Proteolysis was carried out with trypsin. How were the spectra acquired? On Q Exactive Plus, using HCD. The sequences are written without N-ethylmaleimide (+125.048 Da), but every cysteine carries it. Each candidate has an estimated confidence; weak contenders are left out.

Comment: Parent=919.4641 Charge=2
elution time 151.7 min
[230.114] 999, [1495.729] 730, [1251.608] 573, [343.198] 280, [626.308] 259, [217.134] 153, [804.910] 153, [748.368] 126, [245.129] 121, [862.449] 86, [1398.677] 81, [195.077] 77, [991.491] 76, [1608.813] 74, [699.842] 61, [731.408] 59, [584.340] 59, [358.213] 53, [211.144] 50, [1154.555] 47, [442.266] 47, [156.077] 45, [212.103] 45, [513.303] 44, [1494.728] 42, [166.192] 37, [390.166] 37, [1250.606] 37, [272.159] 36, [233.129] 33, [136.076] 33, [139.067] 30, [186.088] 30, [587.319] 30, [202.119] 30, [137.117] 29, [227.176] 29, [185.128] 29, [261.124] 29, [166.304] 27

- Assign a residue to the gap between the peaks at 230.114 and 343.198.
  The gap comes to 113.084. The residue that fits is leucine or isoleucine (L/I), residue mass 113.084.

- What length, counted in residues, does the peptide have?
  16 residues long.

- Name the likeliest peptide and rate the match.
    TQLPFPYEMFAAGISR(+10.01) | 0.99

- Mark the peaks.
  136.076 immonium Y, 185.128 y_1+, 202.119 a_2+, 211.144 int LP, 212.103 b_2-H2O+, 217.134 int PF-CO, 230.114 b_2+, 233.129 int PY-CO, 245.129 int PF, 261.124 int PY, 272.159 y_2+, 343.198 b_3+, 358.213 int LPF, 390.166 int PYE, 442.266 y_4+, 513.303 y_5+, 584.340 y_6+, 587.319 b_5+, 626.308 y_11++, 699.842 y_12++, 731.408 y_7+, 748.368 y_13++, 804.910 y_14++, 862.449 y_8+, 991.491 y_9+, 1154.555 y_10+, 1251.608 y_11+, 1398.677 y_12+, 1495.729 y_13+, 1608.813 y_14+

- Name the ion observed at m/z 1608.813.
  The ion observed at m/z 1608.813 is y_14+. It represents the last 14 residues (LPFPYEMFAAGISR), charge 1+.

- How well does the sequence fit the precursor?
  Expected m/z 919.4627; deviation +1.5 ppm.

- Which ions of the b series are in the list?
  b2, b3 and b5.